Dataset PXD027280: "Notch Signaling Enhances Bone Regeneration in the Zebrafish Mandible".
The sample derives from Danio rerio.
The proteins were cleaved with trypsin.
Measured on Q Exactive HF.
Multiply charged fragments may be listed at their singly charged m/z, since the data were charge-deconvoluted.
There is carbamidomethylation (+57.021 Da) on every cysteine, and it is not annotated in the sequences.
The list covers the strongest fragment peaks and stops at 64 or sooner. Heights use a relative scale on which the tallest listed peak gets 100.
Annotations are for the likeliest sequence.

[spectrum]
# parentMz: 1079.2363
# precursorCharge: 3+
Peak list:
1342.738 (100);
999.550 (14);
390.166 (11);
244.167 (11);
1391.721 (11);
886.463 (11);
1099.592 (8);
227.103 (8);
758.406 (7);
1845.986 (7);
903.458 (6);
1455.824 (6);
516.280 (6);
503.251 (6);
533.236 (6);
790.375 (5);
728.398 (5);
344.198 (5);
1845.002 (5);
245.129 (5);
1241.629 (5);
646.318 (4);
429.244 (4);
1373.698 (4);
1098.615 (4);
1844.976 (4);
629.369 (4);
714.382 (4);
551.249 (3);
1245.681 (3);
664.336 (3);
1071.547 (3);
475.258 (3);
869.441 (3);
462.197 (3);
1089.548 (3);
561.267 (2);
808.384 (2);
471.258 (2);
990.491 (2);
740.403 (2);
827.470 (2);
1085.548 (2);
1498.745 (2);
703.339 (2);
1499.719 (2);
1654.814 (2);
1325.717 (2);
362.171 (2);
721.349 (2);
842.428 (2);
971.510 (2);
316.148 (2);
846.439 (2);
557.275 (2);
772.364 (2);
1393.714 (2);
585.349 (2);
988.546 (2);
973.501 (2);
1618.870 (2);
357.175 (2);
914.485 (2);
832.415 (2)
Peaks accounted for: 244.167: y2, 429.244: y4, 516.280: y5, 629.369: y6, 758.406: y7, 886.463: y8, 999.550: y9, 1098.615: y10, 1245.681: y11, 1342.738: y12, 1455.824: y13, 1618.870: y14, 1844.976: y16, 551.249: b6, 664.336: b7, 721.349: b8, 808.384: b9, 1391.721: b15, 740.403: y7-H2O, 869.441: y8-NH3, 1325.717: y12-NH3, 914.485: y16-NH3++, 462.197: b5-H2O, 533.236: b6-H2O, 646.318: b7-H2O, 703.339: b8-H2O, 790.375: b9-H2O, 903.458: b10-H2O, 990.491: b11-H2O, 1089.548: b12-H2O, 1373.698: b15-H2O, 227.103: internal PE, 245.129: internal PF, 344.198: internal PFV, 390.166: internal PEY, 503.251: internal LPEY, 714.382: internal PFVLQE, 1845.986: y16 M+1
Shortlist:
- SAASYALGSISVGNLPEYLPFVLQEISGQPK, probability 0.99
Modified residues: none | Theoretical neutral mass: 3234.6812 Da | Explained intensity: 81% | Protein: Cullin-associated NEDD8-dissociated protein 1 (cand1, Q802V5) | Protein positions: 874-904 | Organism: Danio rerio | Residues the ladder does not order: S1-A6, I10-L15, P16-E17, G28-Q29, P30-K31